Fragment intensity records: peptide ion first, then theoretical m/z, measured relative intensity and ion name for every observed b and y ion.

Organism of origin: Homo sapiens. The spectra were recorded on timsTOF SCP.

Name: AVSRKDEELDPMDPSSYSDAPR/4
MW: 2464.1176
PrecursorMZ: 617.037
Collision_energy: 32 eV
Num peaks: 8
458.230 81 b8++
458.236 60 y4+
545.268 72 y5+
620.812 100 b11++
708.331 86 y6+
743.846 95 b13++
882.395 68 y8+
1143.564 32 b10+

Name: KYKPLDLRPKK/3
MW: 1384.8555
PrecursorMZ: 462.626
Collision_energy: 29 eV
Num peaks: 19
275.208 18 y2+
292.166 46 b2+
321.227 42 y5++
372.261 20 y3+
373.216 27 b6++
420.261 28 b3+
429.758 32 b7++
483.808 95 y8++
517.313 7 b4+
528.362 22 y4+
547.856 45 y9++
620.382 29 b10++
629.388 32 y10++
641.446 28 y5+
745.424 29 b6+
756.473 100 y6+
869.557 37 y7+
966.609 13 y8+
1111.662 17 b9+

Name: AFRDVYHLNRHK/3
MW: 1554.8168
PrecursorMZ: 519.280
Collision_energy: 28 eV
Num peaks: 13
284.172 69 y2+
402.733 64 y6++
445.219 86 b7++
490.241 67 b4+
501.761 86 b8++
554.316 82 y4+
589.309 38 b5+
591.312 42 y9++
636.833 93 b10++
667.400 46 y5+
705.363 100 b11++
752.373 58 b6+
889.432 6 b7+

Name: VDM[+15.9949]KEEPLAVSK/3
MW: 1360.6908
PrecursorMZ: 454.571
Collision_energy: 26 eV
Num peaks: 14
234.145 38 y2+
307.697 57 y6++
333.213 48 y3+
404.250 76 y4+
515.250 40 b9++
517.334 39 y5+
574.305 81 y10++
614.387 51 y6+
619.276 69 b5+
631.818 100 y11++
743.430 62 y7+
748.318 24 b6+
872.472 43 y8+
1000.567 47 y9+

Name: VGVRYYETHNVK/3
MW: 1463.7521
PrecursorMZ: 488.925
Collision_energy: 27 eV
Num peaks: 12
249.145 100 y4++
360.224 75 y3+
497.283 59 y4+
553.275 42 b9++
598.331 46 y5+
610.296 51 b10++
654.838 83 y10++
683.349 64 y11++
738.393 33 b6+
867.436 33 b7+
890.437 27 y7+
968.484 45 b8+

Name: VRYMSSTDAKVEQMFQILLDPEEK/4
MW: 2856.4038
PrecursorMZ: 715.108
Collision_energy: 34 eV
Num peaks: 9
502.251 60 y4+
617.278 62 y5+
730.362 87 y6+
748.364 100 b13++
843.446 58 y7+
887.419 85 b15++
951.448 56 b16++
956.530 54 y8+
1084.589 62 y9+